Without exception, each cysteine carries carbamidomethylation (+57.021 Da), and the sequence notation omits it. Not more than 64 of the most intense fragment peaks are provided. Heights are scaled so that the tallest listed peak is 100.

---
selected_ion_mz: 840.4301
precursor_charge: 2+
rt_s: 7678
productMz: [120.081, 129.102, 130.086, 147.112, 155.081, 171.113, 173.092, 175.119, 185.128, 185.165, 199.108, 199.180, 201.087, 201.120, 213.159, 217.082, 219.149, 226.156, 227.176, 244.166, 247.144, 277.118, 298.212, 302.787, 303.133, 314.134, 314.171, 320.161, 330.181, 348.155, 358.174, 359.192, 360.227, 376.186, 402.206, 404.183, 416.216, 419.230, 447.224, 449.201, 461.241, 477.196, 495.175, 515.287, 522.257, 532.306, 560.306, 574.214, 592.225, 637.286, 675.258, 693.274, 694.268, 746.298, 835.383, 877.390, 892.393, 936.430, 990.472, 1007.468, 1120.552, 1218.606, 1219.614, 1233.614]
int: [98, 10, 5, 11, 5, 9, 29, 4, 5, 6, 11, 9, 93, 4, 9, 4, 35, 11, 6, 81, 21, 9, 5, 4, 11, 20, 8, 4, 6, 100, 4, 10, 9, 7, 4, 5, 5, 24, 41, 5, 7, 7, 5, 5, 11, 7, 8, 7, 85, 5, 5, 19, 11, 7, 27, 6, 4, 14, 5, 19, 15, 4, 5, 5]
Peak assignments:
m/z 120.081: Imm-F
m/z 129.102: y(1)-18
m/z 130.086: y(1)-17
m/z 147.112: y(1)
m/z 171.113: TP-28 internal
m/z 173.092: a(2)
m/z 185.128: IA internal
m/z 185.165: VI-28 internal
m/z 199.108: TP internal
m/z 199.180: II-28 internal
m/z 201.087: b(2)
m/z 213.159: VI internal
m/z 217.082: TD internal
m/z 219.149: FV-28 internal
m/z 226.156: y(2)-18
m/z 227.176: II internal
m/z 244.166: y(2)
m/z 247.144: FV internal
m/z 277.118: EF internal
m/z 298.212: IIA internal
m/z 314.134: PTD internal
m/z 320.161: a(3)
m/z 348.155: b(3)
m/z 358.174: EFV-18 internal
m/z 359.192: y(3)
m/z 360.227: FVI internal
m/z 376.186: EFV internal
m/z 419.230: a(4)
m/z 447.224: b(4)
m/z 477.196: PTDY internal
m/z 495.175: TDYD internal
m/z 522.257: y(4)
m/z 560.306: b(5)
m/z 592.225: PTDYD internal
m/z 637.286: y(5)
m/z 835.383: y(7)
m/z 936.430: y(8)
m/z 1007.468: y(9)
m/z 1120.552: y(10)
Assignment: AEFVIIATPTDYDPK
Est. probability: 0.99
Mods: none; Calculated mass: 1678.8454 Da; Mass error: +0.1 ppm; Intensity explained: 85%; Protein match: UDP-glucose 6-dehydrogenase (ugd, B4F145); Taxon: Proteus mirabilis

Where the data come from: The study covers Candida albicans and Proteus mirabilis HI4320. Sample details: strain: HI4320; medium: KBM cell culture medium; treatment: none (unconditioned medium); time: 5 h. Digestion protease: trypsin. Analysis was carried out on Q Exactive HF.